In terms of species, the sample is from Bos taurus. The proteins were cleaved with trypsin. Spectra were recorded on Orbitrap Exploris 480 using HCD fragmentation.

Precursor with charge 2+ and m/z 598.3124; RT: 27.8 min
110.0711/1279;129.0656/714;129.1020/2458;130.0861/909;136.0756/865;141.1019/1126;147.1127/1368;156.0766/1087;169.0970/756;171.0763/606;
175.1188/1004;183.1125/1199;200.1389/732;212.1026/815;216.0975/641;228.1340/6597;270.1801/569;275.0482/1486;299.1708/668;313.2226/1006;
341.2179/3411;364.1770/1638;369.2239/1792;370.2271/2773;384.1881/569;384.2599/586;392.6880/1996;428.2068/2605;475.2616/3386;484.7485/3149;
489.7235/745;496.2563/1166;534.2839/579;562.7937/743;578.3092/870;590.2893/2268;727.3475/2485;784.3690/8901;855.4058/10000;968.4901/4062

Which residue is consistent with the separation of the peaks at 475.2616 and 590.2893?
The spacing of 115.0277 matches aspartate (D), whose residue mass is 115.0269.

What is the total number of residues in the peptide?
12 residues long.

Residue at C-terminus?
S, that is, serine.

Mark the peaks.
m/z 475.2616: y4
m/z 590.2893: y5 +D
m/z 727.3475: y6 +H
m/z 364.1770: y6 2+
m/z 784.3690: y7 +G
m/z 392.6880: y7 2+
m/z 855.4058: y8 +A
m/z 428.2068: y8 2+
m/z 968.4901: y9 +L
m/z 484.7485: y9 2+
m/z 534.2839: y10 2+ +V
m/z 562.7937: y11 2+ +G
m/z 129.0656: b2 +AG
m/z 228.1340: b3 +V
m/z 341.2179: b4 +L
m/z 496.2563: b10 2+
m/z 200.1389: a3
m/z 313.2226: a4
m/z 270.1801: GVL internal
m/z 110.0711: imm(H)

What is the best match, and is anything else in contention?
AGVLAGHDNRVS [near certain, 99%]

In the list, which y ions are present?
y4, y5, y6, y7, y8, y9, y10 and y11.

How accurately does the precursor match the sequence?
By calculation the m/z is 598.3125, which means an error of -0.2 ppm.

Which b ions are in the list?
b2, b3, b4 and b10.